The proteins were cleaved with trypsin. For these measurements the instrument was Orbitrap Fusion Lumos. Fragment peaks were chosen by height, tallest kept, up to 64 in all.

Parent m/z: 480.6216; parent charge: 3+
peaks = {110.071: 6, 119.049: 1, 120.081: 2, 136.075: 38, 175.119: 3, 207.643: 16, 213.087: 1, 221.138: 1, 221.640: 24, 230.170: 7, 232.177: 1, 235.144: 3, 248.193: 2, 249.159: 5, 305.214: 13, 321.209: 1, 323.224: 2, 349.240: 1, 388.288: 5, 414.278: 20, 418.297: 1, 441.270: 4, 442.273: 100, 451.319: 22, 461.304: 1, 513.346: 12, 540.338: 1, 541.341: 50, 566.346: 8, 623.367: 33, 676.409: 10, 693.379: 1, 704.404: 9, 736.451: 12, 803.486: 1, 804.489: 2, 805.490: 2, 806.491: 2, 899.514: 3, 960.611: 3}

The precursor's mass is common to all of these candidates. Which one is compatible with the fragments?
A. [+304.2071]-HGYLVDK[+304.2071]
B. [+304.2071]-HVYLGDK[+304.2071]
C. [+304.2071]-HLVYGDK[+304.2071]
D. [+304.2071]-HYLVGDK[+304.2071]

Option: B; peptide: [+304.2071]-HVYLGDK[+304.2071].

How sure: 99%
Peak annotations:
ion	m/z
y1 +K[+304.2071]	451.319
y2 +D	566.346
y3 +G	623.367
y4 +L	736.451
y5 +Y	899.514
b1 +[+304.2071]-H	442.273
b1^2	221.640
b2 +V	541.341
b3 +Y	704.404
a1	414.278
a2	513.346
a3	676.409
imm H	110.071
imm Y	136.075
whole tag	305.214